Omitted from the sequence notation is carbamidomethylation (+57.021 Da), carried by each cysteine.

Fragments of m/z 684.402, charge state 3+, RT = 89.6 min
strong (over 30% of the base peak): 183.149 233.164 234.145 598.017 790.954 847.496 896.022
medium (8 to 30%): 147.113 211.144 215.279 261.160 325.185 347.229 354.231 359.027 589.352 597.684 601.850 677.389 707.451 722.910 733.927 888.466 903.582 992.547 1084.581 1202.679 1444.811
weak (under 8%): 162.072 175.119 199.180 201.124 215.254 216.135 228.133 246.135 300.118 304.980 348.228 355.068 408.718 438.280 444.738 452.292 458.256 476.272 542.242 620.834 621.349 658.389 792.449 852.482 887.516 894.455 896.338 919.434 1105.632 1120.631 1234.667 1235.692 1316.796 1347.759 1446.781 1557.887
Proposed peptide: FLPLNILRPVPSDIEISK
Conf.: 99%
Molecular formula: C96H159N23O26; Monoisotopic mass: 2050.1827 Da; Share of listed intensity explained: 71%; Bonds covered: 12 of 17; Precursor neutral mass: 2050.184 Da; Order not fixed by the main ion series: F1-L2, L7-R8, P9-V10, P11-D13
Fragment annotation:
  147.113 y1
  234.145 y2
  347.229 y3
  476.272 y4
  589.352 y5
  888.466 y8
  444.738 y8^2
  1084.581 y10
  677.389 y12^2
  733.927 y13^2
  790.954 y14^2
  847.496 y15^2
  896.022 y16^2
  597.684 y16^3
  261.160 b2
  216.135 y2-H2O
  458.256 y4-H2O
  887.516 y16-NH3^2
  233.164 a2
  183.149 int. LP-CO
  201.124 int. IS
  211.144 int. LP
  228.133 int. LN
  300.118 int. PSD
  325.185 int. PLN
  542.242 int. PSDIE
  707.451 int. PLNILR
  598.017 y16^3 isotope

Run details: The peptides come from proteins digested with trypsin. Which instrument and fragmentation? Q Exactive HF-X and HCD.